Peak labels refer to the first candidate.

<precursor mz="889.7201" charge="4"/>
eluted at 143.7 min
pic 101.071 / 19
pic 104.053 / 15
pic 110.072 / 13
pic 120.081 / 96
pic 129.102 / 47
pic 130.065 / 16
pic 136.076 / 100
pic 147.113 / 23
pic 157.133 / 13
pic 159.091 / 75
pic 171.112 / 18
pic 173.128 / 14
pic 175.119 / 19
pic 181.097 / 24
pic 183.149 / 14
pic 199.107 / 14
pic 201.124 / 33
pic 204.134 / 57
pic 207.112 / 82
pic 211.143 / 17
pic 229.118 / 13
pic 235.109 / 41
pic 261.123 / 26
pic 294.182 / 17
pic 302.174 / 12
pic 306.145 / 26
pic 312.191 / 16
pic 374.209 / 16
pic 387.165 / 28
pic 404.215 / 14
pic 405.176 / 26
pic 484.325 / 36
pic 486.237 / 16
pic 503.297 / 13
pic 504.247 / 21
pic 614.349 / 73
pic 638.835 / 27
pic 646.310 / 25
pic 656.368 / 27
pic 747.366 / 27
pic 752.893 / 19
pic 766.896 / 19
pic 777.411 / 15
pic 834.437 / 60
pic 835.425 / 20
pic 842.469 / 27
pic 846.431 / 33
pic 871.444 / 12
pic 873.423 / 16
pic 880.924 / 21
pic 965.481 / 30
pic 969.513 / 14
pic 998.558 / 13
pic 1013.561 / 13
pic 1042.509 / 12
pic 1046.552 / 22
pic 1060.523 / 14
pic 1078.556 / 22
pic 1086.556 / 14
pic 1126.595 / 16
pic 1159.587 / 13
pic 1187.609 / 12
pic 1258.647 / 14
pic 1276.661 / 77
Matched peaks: 147.11 y1 +K; 204.13 y2 +G; 404.22 y4 +AE; 614.35 y6 +PL; 777.41 y7 +Y; 834.44 y8 +G; 965.48 y9 +M; 1078.56 y10 +L; 1276.66 y12 +PT; 638.84 y12++; 235.11 b2 +SF; 129.10 y1-H2O; 1258.65 y12-H2O; 1187.61 y21-H2O++; 405.18 b4-H2O; 504.25 b5-H2O; 207.11 a2; 171.11 int(GI); 173.13 int(TV-CO); 181.10 int(PT-H2O); 183.15 int(IP-CO); 199.11 int(PT); 201.12 int(TV); 211.14 int(IP); 261.12 int(PY); 294.18 int(IPT-H2O); 312.19 int(IPT); 374.21 int(PYI); 101.07 imm Q; 104.05 imm M; 120.08 imm F; 136.08 imm Y; 159.09 imm W
What it could be:
1. SFSTVPYIVGINKQEFGWIIPTLMGYPLAEGK: good, 90%
Modified residues: none
Molecular formula: C169H255N37O45S
Calculated mass: 3554.8524 Da
From protein: Carboxylesterase 1D (Ces1d, Q8VCT4)
Protein's organism: Mus musculus
Measured neutral mass: 3554.851 Da
Residues the ladder does not order: S1-F2, S3-I20, P21-T22, P27-L28, A29-E30

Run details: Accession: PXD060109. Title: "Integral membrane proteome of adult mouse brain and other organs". In terms of species, the sample is from Mus musculus. The proteins were cleaved with trypsin.